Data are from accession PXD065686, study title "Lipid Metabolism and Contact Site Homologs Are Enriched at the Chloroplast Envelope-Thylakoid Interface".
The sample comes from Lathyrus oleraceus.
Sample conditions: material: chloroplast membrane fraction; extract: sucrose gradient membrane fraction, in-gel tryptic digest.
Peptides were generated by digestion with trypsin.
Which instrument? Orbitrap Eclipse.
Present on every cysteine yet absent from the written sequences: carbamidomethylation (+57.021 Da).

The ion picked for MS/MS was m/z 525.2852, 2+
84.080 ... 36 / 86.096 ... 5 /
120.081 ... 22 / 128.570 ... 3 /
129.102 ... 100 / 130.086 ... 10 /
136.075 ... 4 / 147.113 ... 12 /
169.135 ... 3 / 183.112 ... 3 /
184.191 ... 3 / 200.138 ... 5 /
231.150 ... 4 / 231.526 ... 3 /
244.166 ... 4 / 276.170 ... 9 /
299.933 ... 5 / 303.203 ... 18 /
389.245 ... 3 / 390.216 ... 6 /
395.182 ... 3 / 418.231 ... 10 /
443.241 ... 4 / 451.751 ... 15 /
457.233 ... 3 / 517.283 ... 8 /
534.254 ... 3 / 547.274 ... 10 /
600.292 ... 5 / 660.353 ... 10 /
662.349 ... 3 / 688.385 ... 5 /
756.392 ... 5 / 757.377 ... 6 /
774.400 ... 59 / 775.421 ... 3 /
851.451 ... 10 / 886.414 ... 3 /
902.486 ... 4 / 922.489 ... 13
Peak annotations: imm. K-NH3 = 84.080, imm. L/I = 86.096, imm. F = 120.081, y1-H2O = 129.102, y1-NH3 = 130.086, y1 = 147.113, b2 = 276.170, y3 = 303.203, b3 = 390.216, y4 = 418.231, y8-NH3^2 = 443.241, y8^2 = 451.751, y5 = 547.274, y6 = 660.353, y7-H2O = 756.392, y7-NH3 = 757.377, y7 = 774.400, y8 = 902.486
Leading candidate: FKNIEN(+0.98)GVK
Conf.: 99%
Mods: deamidation on N6
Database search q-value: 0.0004
Stretches of unproven order: G7-V8